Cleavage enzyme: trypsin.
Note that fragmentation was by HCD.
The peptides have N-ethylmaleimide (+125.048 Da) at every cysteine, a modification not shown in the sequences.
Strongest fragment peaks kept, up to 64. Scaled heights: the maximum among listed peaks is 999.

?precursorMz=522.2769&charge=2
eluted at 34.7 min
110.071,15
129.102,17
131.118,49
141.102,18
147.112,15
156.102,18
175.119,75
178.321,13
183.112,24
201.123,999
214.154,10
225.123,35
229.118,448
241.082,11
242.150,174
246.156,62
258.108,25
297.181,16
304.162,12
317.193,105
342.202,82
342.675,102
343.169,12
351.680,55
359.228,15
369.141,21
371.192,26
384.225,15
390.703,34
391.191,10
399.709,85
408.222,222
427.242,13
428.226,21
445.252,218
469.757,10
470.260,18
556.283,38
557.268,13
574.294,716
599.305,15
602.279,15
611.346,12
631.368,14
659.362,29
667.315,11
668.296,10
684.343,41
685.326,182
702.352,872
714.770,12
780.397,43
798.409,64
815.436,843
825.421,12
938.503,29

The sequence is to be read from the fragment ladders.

Neutral precursor mass: 1042.539 Da, from m/z 522.2769 at charge 2+.

y series | from C-terminus | start H2O + H+ (19.018):
y1 175.119: +156.101 = R
y2 246.156: +71.037 = A
y3 317.193: +71.037 = A
y4 445.252: +128.059 = Q
y5 574.294: +129.042 = E
y6 702.352: +128.058 = Q
y7 815.436: +113.084 = L/I
MH+ minus the last y ion: 228.11 = possibly D + L/I, or E + V, or M + P (order not shown)

Take a proton (1.007) as the start and read the b series from the N-terminus:
b2 229.118: +228.111 = possibly D + L/I, or E + V, or M + P (order not shown)
b3 342.202: +113.084 = L/I
b4 470.260: +128.058 = Q
b5 599.305: +129.045 = E

Reading, N- to C-terminus: (228.111 Da)LQEQAAR (unresolved stretches are given as masses). L stands for leucine or isoleucine, which have the same mass.

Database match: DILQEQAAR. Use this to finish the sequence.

DI accounts for the 228.111 gap (calc. 228.111).
Peptide mass: 1042.541 Da (calculated).

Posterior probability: 99%
Identified fragments: y1 175.119, a2 201.123, internal LQ-CO 214.154, b2 229.118, internal LQ 242.150, y2 246.156, internal QE 258.108, y3 317.193, b3 342.202, y6-H2O^2+ 342.675, y6-NH3^2+ 343.169, y6^2+ 351.680, internal LQE 371.192, y7-NH3^2+ 399.709, y7^2+ 408.222, y4-H2O 427.242, y4-NH3 428.226, y4 445.252, b4 470.260, y5-H2O 556.283, y5-NH3 557.268, y5 574.294, b5 599.305, y6-H2O 684.343, y6-NH3 685.326, y6 702.352, y7 815.436